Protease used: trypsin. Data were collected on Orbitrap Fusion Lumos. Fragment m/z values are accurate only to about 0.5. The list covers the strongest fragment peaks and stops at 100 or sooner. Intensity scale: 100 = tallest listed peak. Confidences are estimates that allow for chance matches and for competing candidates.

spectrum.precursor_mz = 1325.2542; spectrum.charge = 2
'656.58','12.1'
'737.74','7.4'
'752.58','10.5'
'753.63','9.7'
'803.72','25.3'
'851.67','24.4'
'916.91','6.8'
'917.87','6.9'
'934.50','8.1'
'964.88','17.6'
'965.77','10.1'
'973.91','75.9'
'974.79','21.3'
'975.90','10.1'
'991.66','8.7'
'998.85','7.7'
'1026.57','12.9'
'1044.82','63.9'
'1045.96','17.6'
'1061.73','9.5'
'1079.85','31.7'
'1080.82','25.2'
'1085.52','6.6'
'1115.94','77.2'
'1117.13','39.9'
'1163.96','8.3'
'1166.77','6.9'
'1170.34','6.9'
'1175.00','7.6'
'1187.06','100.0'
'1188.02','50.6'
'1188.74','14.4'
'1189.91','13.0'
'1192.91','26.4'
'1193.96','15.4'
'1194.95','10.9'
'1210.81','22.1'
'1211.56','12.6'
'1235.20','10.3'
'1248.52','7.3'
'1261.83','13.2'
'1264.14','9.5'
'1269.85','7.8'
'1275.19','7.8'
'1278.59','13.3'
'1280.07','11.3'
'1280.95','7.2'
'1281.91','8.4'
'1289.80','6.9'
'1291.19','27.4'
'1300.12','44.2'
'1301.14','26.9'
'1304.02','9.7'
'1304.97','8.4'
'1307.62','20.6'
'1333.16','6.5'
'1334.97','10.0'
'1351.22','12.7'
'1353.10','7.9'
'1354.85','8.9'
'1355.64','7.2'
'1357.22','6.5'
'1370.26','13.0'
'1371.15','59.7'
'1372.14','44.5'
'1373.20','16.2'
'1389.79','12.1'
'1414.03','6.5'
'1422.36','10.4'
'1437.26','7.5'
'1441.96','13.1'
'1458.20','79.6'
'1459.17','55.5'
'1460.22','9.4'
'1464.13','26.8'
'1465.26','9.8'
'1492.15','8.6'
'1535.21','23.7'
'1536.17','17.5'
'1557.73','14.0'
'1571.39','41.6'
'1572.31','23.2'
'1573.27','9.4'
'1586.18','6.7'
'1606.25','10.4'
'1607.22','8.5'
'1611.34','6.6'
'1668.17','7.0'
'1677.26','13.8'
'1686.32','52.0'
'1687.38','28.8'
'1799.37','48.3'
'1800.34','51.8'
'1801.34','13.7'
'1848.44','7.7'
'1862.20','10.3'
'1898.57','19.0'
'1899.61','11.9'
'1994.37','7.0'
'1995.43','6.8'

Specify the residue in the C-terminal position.
Arginine [R].

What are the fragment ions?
[(656.58, "y6"), (803.72, "y7"), (916.91, "y8"), (973.91, "y9"), (1044.82, "y10"), (1115.94, "y11"), (1187.06, "y12"), (1300.12, "y13"), (1371.15, "y14"), (1458.20, "y15"), (1571.39, "y16"), (1686.32, "y17"), (1799.37, "y18"), (1898.57, "y19"), (1248.52, "y25++"), (752.58, "b8"), (851.67, "b9"), (964.88, "b10"), (1079.85, "b11"), (1192.91, "b12"), (1280.07, "b13"), (1351.22, "b14"), (1464.13, "b15"), (1535.21, "b16"), (1606.25, "b17"), (1677.26, "b18"), (1994.37, "b21"), (1353.10, "y14-H2O"), (1668.17, "y17-H2O"), (1061.73, "b11-H2O"), (1175.00, "b12-H2O"), (1333.16, "b14-H2O"), (965.77, "b10 isotope"), (974.79, "y9 isotope"), (1045.96, "y10 isotope"), (1080.82, "b11 isotope"), (1117.13, "y11 isotope"), (1188.02, "y12 isotope"), (1193.96, "b12 isotope"), (1280.95, "b13 isotope"), (1301.14, "y13 isotope"), (1372.14, "y14 isotope"), (1459.17, "y15 isotope"), (1465.26, "b15 isotope"), (1536.17, "b16 isotope"), (1572.31, "y16 isotope"), (1607.22, "b17 isotope"), (1687.38, "y17 isotope"), (1800.34, "y18 isotope"), (1899.61, "y19 isotope"), (1995.43, "b21 isotope")]

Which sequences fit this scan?
  PGVAIGEQVLDLSAIAAAGLFTGPLLR: 99%